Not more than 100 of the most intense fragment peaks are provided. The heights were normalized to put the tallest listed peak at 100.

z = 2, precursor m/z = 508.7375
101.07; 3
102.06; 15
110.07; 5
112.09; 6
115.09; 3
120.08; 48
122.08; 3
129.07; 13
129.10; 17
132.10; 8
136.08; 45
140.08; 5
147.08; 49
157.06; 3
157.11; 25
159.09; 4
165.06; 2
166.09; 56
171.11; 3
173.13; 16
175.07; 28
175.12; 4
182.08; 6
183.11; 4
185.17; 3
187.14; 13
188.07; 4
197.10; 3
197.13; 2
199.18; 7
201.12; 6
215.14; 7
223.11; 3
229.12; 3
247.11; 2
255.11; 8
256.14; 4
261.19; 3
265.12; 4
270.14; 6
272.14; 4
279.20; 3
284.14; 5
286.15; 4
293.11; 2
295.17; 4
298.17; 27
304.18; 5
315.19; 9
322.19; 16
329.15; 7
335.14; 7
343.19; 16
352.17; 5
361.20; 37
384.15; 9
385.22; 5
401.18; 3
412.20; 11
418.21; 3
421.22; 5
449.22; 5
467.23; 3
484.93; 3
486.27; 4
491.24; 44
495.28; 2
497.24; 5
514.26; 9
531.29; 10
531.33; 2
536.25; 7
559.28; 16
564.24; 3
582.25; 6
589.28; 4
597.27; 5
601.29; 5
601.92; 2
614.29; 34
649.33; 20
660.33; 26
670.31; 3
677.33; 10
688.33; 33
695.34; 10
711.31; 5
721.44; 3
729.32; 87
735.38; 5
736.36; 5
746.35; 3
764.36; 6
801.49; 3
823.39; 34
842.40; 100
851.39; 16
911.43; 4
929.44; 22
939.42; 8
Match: SSLDREYF, 99%
Molecular formula: C45H65N11O16; Intensity explained: 60%; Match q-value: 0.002; Observed mass: 1015.460 Da; Peptide ends: one end was not made by the enzyme
Interpreted peaks:
  166.09 y1
  329.15 y2
  614.29 y4
  729.32 y5
  842.40 y6
  929.44 y7
  175.07 b2
  559.28 b5
  688.33 b6
  851.39 b7
  597.27 y4-NH3
  711.31 y5-H2O
  911.43 y7-H2O
  157.06 b2-H2O
  270.14 b3-H2O
  670.31 b6-H2O
  147.08 a2
  531.29 a5
  660.33 a6
  823.39 a7
  173.13 int SL-CO
  183.11 int SL-H2O
  201.12 int SL
  229.12 int LD
  265.12 int EY-CO
  272.14 int DR
  286.15 int RE
  293.11 int EY
  385.22 int LDR
  401.18 int DRE
  449.22 int REY
  514.26 int LDRE
  564.24 int DREY
  102.06 E immonium
  112.09 R-NH3 immonium
  120.08 F immonium
  136.08 Y immonium

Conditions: Biological source: Caenorhabditis elegans. Recorded for this sample: strain: syp-4::ha(ie29); gfp::cosa-1(meIs8); genotype: HA-tagged SYP-4, GFP-tagged COSA-1; material: meiotic nuclei from germline; time: young adult (48 hours after L1); medium: peptone-enriched nematode growth medium with E. coli OP50; treatment: bait: anti-HA antibody (SYP-4::HA); extract: anti-HA immunoprecipitation, in-gel digestion. Protein digestion was performed with chymotrypsin.